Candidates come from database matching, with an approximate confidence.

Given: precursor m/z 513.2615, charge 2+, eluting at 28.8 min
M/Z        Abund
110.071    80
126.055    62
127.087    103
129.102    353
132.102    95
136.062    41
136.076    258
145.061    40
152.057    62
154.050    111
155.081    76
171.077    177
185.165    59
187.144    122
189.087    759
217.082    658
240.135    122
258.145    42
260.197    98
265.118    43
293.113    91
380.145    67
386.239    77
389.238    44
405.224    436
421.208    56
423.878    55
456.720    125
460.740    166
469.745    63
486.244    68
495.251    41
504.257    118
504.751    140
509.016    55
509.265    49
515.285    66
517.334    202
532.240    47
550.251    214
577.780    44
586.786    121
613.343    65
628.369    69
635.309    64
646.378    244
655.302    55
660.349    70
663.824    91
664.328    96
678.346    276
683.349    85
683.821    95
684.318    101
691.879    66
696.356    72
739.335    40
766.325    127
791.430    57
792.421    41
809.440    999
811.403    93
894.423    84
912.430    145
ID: SEYEKEKL
Certainty: secure
Mods: none
Backbone bonds with an ion: 7 of 7
From protein: 60 kDa heat shock protein, mitochondrial (HSPD1, P10809)
Location: 383-390
Stretches of unproven order: none
Fragment matches:
y1: 132.102
y2: 260.197
y3: 389.238
y4: 517.334
y5: 646.378
y6: 809.440
y6^2: 405.224
y7^2: 469.745
b2: 217.082
b3: 380.145
b6: 766.325
b7: 894.423
y5-H2O: 628.369
y6-H2O: 791.430
y6-NH3: 792.421
y7-H2O^2: 460.740
a2: 189.087
prec-H2O^2: 504.257
prec-NH3^2: 504.751
internal EK-H2O: 240.135
internal EK: 258.145
internal EY-CO: 265.118
internal EY: 293.113
internal KEK: 386.239
internal YEK: 421.208
internal EKEK: 515.285
internal EYEK: 550.251
Y immonium: 136.076

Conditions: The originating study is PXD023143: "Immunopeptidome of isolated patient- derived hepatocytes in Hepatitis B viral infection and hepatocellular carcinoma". This sample is of Homo sapiens origin. Recorded for this sample: extract: HLA-I bound peptides (immunoprecipitation). Digestion protocol: none (no protease). Fragmentation: HCD; instrument: Orbitrap Fusion Lumos.